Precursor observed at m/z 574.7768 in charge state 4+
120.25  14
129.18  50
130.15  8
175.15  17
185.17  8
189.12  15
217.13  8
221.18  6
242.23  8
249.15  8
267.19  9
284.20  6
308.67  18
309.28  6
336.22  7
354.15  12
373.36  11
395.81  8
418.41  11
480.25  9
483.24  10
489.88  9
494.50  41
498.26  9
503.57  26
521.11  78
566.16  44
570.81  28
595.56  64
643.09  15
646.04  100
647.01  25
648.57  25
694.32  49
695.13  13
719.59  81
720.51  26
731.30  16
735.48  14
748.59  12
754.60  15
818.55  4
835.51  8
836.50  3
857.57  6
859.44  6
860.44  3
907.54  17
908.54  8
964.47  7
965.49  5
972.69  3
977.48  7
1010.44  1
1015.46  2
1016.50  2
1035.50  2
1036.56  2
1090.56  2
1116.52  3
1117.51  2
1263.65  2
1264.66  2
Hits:
1. SEHETFKFTSDLEEGRLDR, high, 99%
PTMs: none
Calculated mass: 2295.0768 Da
Matched intensity: 56%
Measured neutral mass: 2295.078 Da
Order not fixed by the main ion series: S1-E2, T5-F6, S10-D11, L12-E13, G15-D18
Matched peaks:
y1	175.15
y5 2+	308.67
y6 2+	373.36
y8 2+	494.50
y10 2+	595.56
y11 2+	646.04
y12 2+	719.59
y12 3+	480.25
y15 2+	907.54
y16 3+	648.57
y17 3+	694.32
b2	217.13
b3	354.15
b4	483.24
b4 2+	242.23
b6	731.30
b7	859.44
b3-H2O	336.22
b5-H2O	566.16
b9-NH3	1090.56
a2	189.12
F immonium	120.25
b7 13C	860.44

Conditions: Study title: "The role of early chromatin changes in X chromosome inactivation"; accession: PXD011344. Source organism: Mus musculus. The sample: strain: TX1072 female embryonic stem cell line or derived clone; material: embryonic stem cell nuclear extract; extract: anti-FLAG immunoprecipitation, on-bead digest. The protease here was trypsin. MS/MS on Orbitrap Fusion, fragmentation by HCD. Fragment m/z values are accurate only to about 0.5.